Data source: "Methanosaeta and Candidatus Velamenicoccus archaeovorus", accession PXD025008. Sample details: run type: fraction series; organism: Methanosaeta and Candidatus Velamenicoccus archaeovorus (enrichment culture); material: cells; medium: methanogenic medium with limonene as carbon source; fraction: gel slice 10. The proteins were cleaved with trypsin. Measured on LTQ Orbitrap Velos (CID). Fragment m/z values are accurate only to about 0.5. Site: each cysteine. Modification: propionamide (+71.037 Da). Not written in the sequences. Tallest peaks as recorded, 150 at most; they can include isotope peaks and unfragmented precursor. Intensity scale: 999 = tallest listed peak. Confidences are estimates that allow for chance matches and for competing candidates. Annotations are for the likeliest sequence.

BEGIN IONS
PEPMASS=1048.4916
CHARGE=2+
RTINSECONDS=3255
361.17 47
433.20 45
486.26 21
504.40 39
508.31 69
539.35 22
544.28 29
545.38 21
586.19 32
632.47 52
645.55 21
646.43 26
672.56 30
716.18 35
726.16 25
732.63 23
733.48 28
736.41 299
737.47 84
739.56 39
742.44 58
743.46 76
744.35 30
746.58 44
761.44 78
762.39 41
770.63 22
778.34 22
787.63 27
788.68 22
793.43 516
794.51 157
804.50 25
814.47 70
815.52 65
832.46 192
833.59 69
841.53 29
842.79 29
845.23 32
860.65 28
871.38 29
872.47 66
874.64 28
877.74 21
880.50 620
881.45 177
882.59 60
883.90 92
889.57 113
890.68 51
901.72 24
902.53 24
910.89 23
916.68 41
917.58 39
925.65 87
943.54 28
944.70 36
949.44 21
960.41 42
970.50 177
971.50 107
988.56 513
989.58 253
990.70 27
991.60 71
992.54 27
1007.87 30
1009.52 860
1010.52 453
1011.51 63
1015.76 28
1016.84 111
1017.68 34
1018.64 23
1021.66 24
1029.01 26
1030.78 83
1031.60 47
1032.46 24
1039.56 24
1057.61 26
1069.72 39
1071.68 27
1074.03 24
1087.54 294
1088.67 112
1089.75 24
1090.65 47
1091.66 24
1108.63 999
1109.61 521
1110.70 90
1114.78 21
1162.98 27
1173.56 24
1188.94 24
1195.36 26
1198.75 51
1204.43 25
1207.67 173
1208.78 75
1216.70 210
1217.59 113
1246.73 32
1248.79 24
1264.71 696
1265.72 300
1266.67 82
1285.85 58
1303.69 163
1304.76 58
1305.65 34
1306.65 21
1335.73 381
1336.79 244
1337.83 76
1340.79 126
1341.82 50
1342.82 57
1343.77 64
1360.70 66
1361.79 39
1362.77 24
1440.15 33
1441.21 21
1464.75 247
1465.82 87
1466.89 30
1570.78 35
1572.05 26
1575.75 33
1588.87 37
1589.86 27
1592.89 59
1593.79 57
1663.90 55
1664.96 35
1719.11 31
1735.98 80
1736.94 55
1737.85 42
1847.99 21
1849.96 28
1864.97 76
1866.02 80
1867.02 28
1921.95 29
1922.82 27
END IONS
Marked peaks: 361.17 = y3; 508.31 = y4; 736.41 = y6; 793.43 = y7; 880.50 = y8; 1009.52 = y9; 1108.63 = y10; 1207.67 = y11; 1264.71 = y12; 1335.73 = y13; 1464.75 = y14; 1592.89 = y15; 1663.90 = y16; 1849.96 = y18; 925.65 = y18 2+; 433.20 = b4; 504.40 = b5; 632.47 = b6; 761.44 = b7; 832.46 = b8; 889.57 = b9; 988.56 = b10; 1087.54 = b11; 1216.70 = b12; 1303.69 = b13; 1360.70 = b14; 1588.87 = b16; 1735.98 = b17; 1864.97 = b18; 1921.95 = b19; 991.60 = y9-H2O; 1090.65 = y10-H2O; 1246.73 = y12-H2O; 1575.75 = y15-NH3; 486.26 = b5-H2O; 743.46 = b7-H2O; 814.47 = b8-H2O; 871.38 = b9-H2O; 872.47 = b9-NH3; 970.50 = b10-H2O; 1198.75 = b12-H2O; 1343.77 = b14-NH3; 1570.78 = b16-H2O; 1847.99 = b18-NH3; 733.48 = a7; 804.50 = a8; 737.47 = y6 iso1; 762.39 = b7 iso1; 794.51 = y7 iso1; 833.59 = b8 iso1; 881.45 = y8 iso1; 890.68 = b9 iso1; 989.58 = b10 iso1; 1010.52 = y9 iso1; 1088.67 = b11 iso1; 1109.61 = y10 iso1; 1208.78 = y11 iso1; 1217.59 = b12 iso1; 1265.72 = y12 iso1; 1304.76 = b13 iso1; 1336.79 = y13 iso1; 1361.79 = b14 iso1; 1465.82 = y14 iso1; 1589.86 = b16 iso1; 1593.79 = y15 iso1; 1664.96 = y16 iso1; 1736.94 = b17 iso1; 1866.02 = b18 iso1; 1922.82 = b19 iso1
Peptide: FVADAQEAGVVESGPMFEGR
Posterior probability: 99%
Runners-up: nothing close
Modified residues: none; Chemical formula: C91H138N24O31S; Precursor mass error: +0.3 ppm; Explained intensity: 79%; Bond coverage: 16 of 19; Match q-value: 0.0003; Observed mass: 2094.969 Da